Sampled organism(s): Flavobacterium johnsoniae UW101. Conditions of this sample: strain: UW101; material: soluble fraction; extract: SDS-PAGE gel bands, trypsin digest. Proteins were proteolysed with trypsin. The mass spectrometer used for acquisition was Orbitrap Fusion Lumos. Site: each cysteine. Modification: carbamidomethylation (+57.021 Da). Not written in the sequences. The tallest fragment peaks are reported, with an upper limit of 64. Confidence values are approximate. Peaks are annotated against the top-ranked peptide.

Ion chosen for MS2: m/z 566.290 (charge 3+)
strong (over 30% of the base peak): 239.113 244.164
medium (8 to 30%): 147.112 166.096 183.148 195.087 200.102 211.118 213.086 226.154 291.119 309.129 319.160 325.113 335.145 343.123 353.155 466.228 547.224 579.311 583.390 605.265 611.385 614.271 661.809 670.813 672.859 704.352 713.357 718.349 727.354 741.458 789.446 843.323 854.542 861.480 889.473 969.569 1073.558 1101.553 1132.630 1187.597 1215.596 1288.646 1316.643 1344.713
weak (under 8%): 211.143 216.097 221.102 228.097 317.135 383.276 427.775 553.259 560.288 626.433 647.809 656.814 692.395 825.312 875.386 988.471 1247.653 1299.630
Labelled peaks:
147.112 → y1
244.164 → y2
626.433 → y5
741.458 → y6
854.542 → y7
427.775 → y7++
969.569 → y8
1132.630 → y9
1247.653 → y10
1344.713 → y11
672.859 → y11++
239.113 → b2
353.155 → b3
843.323 → b7
614.271 → b10++
670.813 → b11++
727.354 → b12++
226.154 → y2-H2O
221.102 → b2-H2O
335.145 → b3-H2O
547.224 → b5-H2O
825.312 → b7-H2O
605.265 → b10-H2O++
661.809 → b11-H2O++
718.349 → b12-H2O++
211.118 → a2
560.288 → precursor-H2O+++
183.148 → internal LP-CO
211.143 → internal LP
213.086 → internal PD
216.097 → internal TN
383.276 → internal RLL
Peptide call: HTNPDYDLDRLLPK
Probability correct: 99%
Not ruled out: n/a
Modifications: none
Elemental formula: C75H117N21O24
Calculated mass: 1695.8580 Da
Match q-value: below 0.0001
From protein: Bestrophin (Fjoh_3926, A5FCX6)